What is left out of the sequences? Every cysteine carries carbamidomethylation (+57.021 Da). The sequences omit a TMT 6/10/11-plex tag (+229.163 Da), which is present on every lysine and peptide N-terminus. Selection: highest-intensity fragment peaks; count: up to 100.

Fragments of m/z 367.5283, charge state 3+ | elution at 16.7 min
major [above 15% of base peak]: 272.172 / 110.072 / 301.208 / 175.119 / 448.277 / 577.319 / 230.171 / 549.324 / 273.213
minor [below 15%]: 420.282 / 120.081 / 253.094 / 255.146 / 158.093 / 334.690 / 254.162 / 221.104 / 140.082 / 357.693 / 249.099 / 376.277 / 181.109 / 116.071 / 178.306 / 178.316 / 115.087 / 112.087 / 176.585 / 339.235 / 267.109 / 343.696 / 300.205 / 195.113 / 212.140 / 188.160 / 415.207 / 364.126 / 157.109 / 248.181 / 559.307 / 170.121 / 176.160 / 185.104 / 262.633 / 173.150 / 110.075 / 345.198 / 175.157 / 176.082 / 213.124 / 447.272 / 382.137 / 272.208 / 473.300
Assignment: AFEHDPR
Probability correct: 99%
Next best: nothing close
Modifications: only the fixed ones
Chemical formula: C46[13C]4H74N13[15N]O14
Monoisotopic mass: 1099.5613 Da
Error: +1.6 ppm
Explained intensity: 88%
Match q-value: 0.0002
Residues the ladder does not order: none
Fragment ions:
  110.072 Imm-H
  112.087 Imm-R-NH3
  120.081 Imm-F
  157.109 y1-H2O
  158.093 y1-NH3
  175.119 y1
  230.171 intact tag
  249.099 EH-H2O internal
  253.094 HD internal
  254.162 y2-H2O
  255.146 y2-NH3
  262.633 y4 2+
  267.109 EH internal
  272.172 y2
  273.213 a1
  301.208 b1
  357.693 b4 2+
  364.126 EHD-H2O internal
  382.137 EHD internal
  415.207 b5 2+
  420.282 a2
  448.277 b2
  549.324 a3
  559.307 b3-H2O
  577.319 b3

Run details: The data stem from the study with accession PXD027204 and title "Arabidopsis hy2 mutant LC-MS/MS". Species: Arabidopsis thaliana. Sample details: strain: Col-4; material: seedlings; genotype: wild type; medium: half-strength Murashige and Skoog, 1% sucrose, agar; fraction: 5. Protease for the digest: trypsin. Spectra from Orbitrap Fusion Lumos, fragmentation method HCD.